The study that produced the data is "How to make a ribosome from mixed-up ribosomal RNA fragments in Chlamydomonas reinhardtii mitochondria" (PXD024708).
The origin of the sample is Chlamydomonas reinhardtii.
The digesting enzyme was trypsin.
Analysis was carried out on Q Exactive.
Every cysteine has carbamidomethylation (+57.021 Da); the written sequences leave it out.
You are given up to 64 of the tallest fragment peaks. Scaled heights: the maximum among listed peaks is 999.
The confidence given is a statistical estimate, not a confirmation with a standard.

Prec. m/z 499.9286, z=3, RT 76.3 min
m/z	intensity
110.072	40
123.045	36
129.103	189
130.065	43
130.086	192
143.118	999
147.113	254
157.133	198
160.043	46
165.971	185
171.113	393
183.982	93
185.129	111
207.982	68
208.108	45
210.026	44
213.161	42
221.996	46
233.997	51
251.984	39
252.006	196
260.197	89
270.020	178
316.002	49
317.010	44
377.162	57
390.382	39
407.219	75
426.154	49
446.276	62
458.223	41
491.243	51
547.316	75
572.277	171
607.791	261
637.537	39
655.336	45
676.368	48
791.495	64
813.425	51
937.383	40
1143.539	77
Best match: AVLAGSADHETWLK [99%]
Modifications: none; Theoretical neutral mass: 1496.7623 Da; Share of listed intensity explained: 70%; Source protein: Small ribosomal subunit protein uS10 domain-containing protein (CHLRE_24g755297v5, A0A2K3CN25); Protein's organism: Chlamydomonas reinhardtii; Measured neutral mass: 1496.764 Da
Ions assigned:
m/z 110.07: imm. H
m/z 129.10: y1-H2O
m/z 130.09: y1-NH3
m/z 143.12: a2
m/z 147.11: y1
m/z 157.13: internal LA-CO
m/z 171.11: b2
m/z 185.13: internal LA
m/z 213.16: internal VL
m/z 260.20: y2
m/z 407.22: y6++
m/z 446.28: y3
m/z 491.24: y8-H2O++
m/z 547.32: y4
m/z 572.28: y10++
m/z 607.79: y11++
m/z 655.34: y12-H2O++
m/z 676.37: y5
m/z 813.43: y6
m/z 1143.54: y10